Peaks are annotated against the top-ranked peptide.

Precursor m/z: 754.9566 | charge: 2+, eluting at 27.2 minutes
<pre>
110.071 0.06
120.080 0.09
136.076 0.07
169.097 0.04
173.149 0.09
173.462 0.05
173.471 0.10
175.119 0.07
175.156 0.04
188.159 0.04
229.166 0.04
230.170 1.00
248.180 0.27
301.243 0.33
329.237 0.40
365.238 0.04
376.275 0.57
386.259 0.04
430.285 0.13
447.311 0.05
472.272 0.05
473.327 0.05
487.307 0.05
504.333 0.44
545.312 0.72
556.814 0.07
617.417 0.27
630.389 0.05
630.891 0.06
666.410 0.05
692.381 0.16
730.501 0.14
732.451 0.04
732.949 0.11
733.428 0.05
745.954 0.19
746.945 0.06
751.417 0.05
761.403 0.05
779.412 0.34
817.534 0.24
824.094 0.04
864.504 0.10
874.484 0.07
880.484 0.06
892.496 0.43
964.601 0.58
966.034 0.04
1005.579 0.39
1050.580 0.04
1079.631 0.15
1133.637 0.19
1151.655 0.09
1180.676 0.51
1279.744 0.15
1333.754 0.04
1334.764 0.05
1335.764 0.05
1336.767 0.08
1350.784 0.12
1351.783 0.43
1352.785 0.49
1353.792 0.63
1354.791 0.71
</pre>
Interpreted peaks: 376.275 y1 +K(tmt); 504.333 y2 +Q; 617.417 y3 +I; 730.501 y4 +L; 817.534 y5 +S; 964.601 y6 +F; 1079.631 y7 +D; 1180.676 y8 +T; 329.237 b1 +(tmt)-V; 430.285 b2 +T; 545.312 b3 +D; 692.381 b4 +F; 779.412 b5 +S; 892.496 b6 +L; 1005.579 b7 +I; 1133.637 b8 +Q; 487.307 y2-NH3; 761.403 b5-H2O; 874.484 b6-H2O; 301.243 a1; 751.417 a5; 864.504 a6; 745.954 precursor-H2O(2+); 120.080 imm(F); 230.170 tag ion
Sequence: (tmt)-VTDFSLIQK(tmt) (0.99)
PTMs: a TMT 6/10/11-plex tag on the N-terminus and a TMT 6/10/11-plex tag on K9
Formula: C64[13C]8H119N13[15N]2O19
Calculated monoisotopic mass: 1507.9016 Da
Error: -1.9 ppm
Share of listed intensity explained: 62%
Bonds covered: 8 of 8
Precursor neutral mass: 1507.899 Da
Order not fixed by the main ion series: none

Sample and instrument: Species sampled: Thermochaetoides thermophila. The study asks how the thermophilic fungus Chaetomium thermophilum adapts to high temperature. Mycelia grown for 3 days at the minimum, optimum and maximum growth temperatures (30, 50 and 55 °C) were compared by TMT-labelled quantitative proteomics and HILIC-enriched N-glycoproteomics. Conditions of this sample: strain: CGMCC 3.17990; material: mycelium; medium: CCM medium; time: 3 days growth; temperature: 30, 50 and 55 °C mixed in one TMT set; fraction: 16. Proteins were subjected to digestion with trypsin. Run on Q Exactive Plus, fragmented with HCD.